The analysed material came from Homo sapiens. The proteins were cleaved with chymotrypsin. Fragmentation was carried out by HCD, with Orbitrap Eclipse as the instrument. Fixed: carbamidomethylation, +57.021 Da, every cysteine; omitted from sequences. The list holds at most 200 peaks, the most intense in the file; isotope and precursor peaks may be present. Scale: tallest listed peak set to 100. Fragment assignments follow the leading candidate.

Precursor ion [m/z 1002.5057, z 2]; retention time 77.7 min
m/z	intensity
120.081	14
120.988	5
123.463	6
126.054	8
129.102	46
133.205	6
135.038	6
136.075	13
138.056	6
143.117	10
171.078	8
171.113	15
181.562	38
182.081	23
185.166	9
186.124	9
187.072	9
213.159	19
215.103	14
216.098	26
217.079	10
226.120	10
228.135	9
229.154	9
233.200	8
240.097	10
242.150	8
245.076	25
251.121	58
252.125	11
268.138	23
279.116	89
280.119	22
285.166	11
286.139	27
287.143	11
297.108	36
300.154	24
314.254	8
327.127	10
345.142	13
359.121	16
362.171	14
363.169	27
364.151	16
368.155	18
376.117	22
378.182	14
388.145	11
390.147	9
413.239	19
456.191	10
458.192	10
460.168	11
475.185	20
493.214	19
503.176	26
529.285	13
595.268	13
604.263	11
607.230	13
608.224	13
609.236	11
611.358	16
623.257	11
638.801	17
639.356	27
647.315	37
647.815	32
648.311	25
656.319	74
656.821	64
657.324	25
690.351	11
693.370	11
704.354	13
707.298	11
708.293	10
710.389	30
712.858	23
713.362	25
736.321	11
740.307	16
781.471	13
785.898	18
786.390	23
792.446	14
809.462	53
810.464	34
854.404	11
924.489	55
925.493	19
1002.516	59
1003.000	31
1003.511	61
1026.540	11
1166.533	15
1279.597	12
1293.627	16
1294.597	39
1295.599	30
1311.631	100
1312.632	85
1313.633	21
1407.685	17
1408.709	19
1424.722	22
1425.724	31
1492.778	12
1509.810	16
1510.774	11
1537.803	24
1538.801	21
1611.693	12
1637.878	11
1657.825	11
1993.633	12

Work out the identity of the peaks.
{"136.075": "Y immonium", "182.081": "y1", "228.135": "internal GVA", "268.138": "b2-NH3", "285.166": "b2", "286.139": "internal AVD", "287.143": "internal AVD isotope", "297.108": "y2", "388.145": "internal DTNG", "611.358": "a6", "639.356": "b6", "647.315": "b13-H2O^2+", "647.815": "b13-H2O^2+ isotope", "648.311": "b13-H2O^2+ 2nd isotope", "656.319": "b13^2+", "656.821": "b13^2+ isotope", "657.324": "b13^2+ 2nd isotope", "693.370": "y6", "704.354": "b14-NH3^2+", "710.389": "b7", "712.858": "b14^2+", "713.362": "b14^2+ isotope", "781.471": "a8", "792.446": "b8-NH3", "809.462": "b8", "810.464": "b8 isotope", "924.489": "b9", "925.493": "b9 isotope", "1293.627": "b13-H2O", "1294.597": "y12", "1295.599": "y12 isotope", "1311.631": "b13", "1312.632": "b13 isotope", "1313.633": "b13 2nd isotope", "1407.685": "b14-NH3", "1424.722": "b14", "1425.724": "b14 isotope", "1537.803": "b15", "1538.801": "b15 isotope"}

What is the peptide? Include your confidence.
QRPTGVAVDTNGDIIVADY (0.98)

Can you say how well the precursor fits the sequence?
The theoretical m/z is 1002.5053, which gives an error of +0.4 ppm.

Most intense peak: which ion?
At m/z 1311.631: b13, corresponding to the first 13 residues (QRPTGVAVDTNGD), charge 1+.

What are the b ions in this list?
b2, b6, b7, b8, b9, b13, b14 and b15.